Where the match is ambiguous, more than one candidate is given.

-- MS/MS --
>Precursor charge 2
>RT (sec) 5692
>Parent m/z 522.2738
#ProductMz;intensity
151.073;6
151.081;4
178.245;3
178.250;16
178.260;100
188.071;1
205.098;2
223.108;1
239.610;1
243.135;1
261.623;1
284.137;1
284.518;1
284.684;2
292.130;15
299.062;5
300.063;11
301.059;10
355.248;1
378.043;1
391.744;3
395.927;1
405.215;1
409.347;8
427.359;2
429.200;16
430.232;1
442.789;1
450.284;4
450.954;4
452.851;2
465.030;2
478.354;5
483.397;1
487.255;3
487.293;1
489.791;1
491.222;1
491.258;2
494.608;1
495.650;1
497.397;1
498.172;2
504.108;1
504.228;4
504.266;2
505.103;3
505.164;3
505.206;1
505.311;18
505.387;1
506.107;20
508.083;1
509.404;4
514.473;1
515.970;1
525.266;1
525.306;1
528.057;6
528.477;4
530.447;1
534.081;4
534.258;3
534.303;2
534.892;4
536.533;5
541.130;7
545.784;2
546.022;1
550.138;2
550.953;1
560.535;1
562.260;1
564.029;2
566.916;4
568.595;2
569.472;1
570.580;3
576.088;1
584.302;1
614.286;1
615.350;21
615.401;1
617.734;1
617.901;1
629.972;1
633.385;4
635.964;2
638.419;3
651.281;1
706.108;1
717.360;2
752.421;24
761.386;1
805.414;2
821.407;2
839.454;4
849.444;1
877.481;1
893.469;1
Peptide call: DALEPLLSW - 0.95
Mods: none
Calculated monoisotopic mass: 1042.5335 Da
Explained intensity: 19%
Bond coverage: 4 of 8
Protein match: Microtubule-actin cross-linking factor 1, isoforms 6/7 (MACF1, O94854)
Order not shown by the fragments: D1-E4, P5-L6
Peaks accounted for: 205.098 is y1; 292.130 is y2; 405.215 is y3; 429.200 is b4; 615.350 is y5; 752.421 is b7; 839.454 is b8

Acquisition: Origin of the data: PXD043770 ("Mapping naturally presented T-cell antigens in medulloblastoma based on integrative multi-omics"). The sample was taken from Homo sapiens. Experimental condition: material: brain tumor tissue; clinical group: medulloblastoma; extract: HLA class I immunoprecipitation (W6/32). Take into account that no protease digestion was applied to these peptides. Instrument = Orbitrap Fusion Lumos; fragmentation = CID.